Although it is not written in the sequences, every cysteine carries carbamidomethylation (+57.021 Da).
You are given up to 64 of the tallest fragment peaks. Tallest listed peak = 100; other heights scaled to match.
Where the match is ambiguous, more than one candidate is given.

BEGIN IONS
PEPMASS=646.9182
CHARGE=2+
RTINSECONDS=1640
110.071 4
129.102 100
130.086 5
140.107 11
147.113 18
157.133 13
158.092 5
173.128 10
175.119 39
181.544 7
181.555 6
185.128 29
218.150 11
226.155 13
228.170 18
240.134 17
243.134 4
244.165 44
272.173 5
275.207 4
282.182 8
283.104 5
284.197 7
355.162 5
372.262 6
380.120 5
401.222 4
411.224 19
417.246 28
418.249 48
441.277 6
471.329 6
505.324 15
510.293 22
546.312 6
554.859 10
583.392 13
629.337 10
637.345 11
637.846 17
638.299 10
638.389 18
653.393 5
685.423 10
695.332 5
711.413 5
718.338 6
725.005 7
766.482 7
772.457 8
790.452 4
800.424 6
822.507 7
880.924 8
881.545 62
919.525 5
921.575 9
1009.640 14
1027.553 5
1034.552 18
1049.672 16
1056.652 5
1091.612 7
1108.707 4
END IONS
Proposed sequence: ALVKPK(prop)EVKPK, strong
Modified residues: propionylation on K6 | Molecular formula: C61H109N15O15 | Theoretical neutral mass: 1291.8228 Da | Precursor mass error: -0.7 ppm | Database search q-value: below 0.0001 | Species: Homo sapiens | Precursor neutral mass: 1291.822 Da | Order taken from the database: A1-L2, P5-E7
Explained peaks:
| m/z | ion |
|---|---|
| 129.102 | y1-H2O |
| 130.086 | y1-NH3 |
| 147.113 | y1 |
| 157.133 | a2 |
| 185.128 | b2 |
| 226.155 | y2-H2O |
| 244.165 | y2 |
| 284.197 | b3 |
| 372.262 | y3 |
| 411.224 | internal-PK(prop)E |
| 441.277 | y7(2+) |
| 471.329 | y4 |
| 505.324 | y8(2+) |
| 510.293 | internal-PK(prop)EV |
| 554.859 | y9(2+) |
| 638.389 | internal-PK(prop)EVK |
| 766.482 | y6-H2O |
| 822.507 | b7 |
| 881.545 | y7 |
| 921.575 | b8 |
| 1009.640 | y8 |
| 1049.672 | b9 |
| 1108.707 | y9 |

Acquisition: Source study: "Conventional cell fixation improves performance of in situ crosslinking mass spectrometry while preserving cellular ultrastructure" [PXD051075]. The study's record names Escherichia coli and Homo sapiens. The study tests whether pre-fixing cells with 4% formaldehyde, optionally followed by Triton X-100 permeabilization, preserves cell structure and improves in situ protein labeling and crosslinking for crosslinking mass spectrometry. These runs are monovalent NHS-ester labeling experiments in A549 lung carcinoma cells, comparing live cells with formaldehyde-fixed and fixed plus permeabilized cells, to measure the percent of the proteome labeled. Conditions of this sample: strain: A549; material: cells; treatment: no fixation; dose: 1 mM labeling reagent; time: 30 min labeling; medium: Ham's F-12K with 10% FBS. The peptides result from digestion with trypsin. The spectra come from Orbitrap Eclipse, and fragmentation was by HCD.